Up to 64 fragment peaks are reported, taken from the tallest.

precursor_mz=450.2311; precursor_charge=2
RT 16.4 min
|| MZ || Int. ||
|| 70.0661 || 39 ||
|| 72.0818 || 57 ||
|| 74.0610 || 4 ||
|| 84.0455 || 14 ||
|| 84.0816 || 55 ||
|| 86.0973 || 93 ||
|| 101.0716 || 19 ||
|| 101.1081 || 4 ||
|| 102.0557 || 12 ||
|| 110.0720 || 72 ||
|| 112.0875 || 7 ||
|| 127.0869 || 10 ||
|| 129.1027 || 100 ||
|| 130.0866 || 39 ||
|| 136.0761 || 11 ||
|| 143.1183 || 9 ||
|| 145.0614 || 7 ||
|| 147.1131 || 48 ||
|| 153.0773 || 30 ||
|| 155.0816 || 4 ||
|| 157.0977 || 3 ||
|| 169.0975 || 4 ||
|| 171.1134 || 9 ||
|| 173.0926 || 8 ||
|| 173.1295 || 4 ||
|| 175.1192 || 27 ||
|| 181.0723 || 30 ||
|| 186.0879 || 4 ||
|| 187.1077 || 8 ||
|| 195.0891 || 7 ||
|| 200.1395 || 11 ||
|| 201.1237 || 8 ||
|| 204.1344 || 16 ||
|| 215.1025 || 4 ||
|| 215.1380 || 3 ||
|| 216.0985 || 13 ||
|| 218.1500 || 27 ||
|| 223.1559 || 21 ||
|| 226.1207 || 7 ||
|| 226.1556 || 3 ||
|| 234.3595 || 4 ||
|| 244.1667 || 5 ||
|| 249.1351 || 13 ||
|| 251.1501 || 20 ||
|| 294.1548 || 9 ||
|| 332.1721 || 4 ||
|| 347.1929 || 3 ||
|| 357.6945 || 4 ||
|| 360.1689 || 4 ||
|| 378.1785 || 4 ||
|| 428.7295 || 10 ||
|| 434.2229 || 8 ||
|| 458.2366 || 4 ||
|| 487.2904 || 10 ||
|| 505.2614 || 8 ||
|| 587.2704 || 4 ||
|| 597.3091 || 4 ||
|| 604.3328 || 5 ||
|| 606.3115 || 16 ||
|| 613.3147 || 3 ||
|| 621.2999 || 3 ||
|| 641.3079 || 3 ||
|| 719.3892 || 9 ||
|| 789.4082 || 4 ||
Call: (carb)-HLTASEAK 0.99
Modifications: carbamylation on the N-terminus | Molecular formula: C37H62N12O14 | Precursor mass error: -3.6 ppm | Backbone bonds with an ion: 7 of 7 | Species: Homo sapiens | Order taken from the database: none
Fragment annotation:
| m/z | ion |
|---|---|
| 147.1131 | y1+ |
| 218.1500 | y2+ |
| 347.1929 | y3+ |
| 434.2229 | y4+ |
| 505.2614 | y5+ |
| 606.3115 | y6+ |
| 719.3892 | y7+ |
| 181.0723 | b1+ |
| 294.1548 | b2+ |
| 129.1027 | y1-H2O+ |
| 130.0866 | y1-NH3+ |
| 200.1395 | y2-H2O+ |
| 201.1237 | y2-NH3+ |
| 153.0773 | a1+ |
| 74.0610 | Imm-T |
| 84.0455 | Imm-E-H2O |
| 84.0816 | Imm-K-NH3 |
| 86.0973 | Imm-L/I |
| 101.1081 | Imm-K |
| 102.0557 | Imm-E |
| 110.0720 | Imm-H |

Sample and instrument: Source organism: Homo sapiens. Sample details: material: lung tissue; clinical group: lung squamous cell carcinoma tumor; method: label-free LC-MS/MS, Q Exactive, basic reversed-phase fractionation; fraction: bRPLC fraction 11. The protease here was trypsin. Method used for fragmentation: HCD.